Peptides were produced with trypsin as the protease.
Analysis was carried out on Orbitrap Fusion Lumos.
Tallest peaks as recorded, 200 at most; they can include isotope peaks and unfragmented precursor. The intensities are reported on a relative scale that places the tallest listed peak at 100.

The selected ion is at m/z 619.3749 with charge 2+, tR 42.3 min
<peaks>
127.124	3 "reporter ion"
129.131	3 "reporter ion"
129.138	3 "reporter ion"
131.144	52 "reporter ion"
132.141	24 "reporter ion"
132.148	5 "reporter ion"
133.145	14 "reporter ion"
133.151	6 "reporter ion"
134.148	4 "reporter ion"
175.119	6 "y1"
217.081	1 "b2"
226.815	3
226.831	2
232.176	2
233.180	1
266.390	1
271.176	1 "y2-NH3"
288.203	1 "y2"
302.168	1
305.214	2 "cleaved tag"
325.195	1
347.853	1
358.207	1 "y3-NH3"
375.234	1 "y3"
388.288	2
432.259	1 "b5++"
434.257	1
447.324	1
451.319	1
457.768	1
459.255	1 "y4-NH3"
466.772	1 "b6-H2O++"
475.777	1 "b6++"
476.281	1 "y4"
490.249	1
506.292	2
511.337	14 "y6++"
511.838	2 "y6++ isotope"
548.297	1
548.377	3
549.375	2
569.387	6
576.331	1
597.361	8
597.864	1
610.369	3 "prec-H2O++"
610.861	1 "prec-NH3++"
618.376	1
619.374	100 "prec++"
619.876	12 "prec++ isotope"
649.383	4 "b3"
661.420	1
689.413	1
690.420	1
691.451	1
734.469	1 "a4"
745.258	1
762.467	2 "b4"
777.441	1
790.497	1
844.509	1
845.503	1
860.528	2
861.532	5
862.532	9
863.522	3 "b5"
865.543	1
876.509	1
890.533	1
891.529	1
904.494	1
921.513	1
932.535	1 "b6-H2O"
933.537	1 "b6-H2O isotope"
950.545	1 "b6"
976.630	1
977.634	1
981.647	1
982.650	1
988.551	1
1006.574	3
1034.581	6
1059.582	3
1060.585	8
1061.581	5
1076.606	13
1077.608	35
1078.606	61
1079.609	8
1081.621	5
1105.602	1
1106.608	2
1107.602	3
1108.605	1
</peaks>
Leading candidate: TDK(tmtpro)LTSLR (firm, 99%)
Formula: C47[13C]7H97N13[15N]2O17
Calculated mass: 1236.7362 Da
Error: -0.8 ppm
Backbone bonds with an ion: 6 of 7
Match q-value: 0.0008
Observed mass: 1236.735 Da
Stretches of unproven order: T1-D2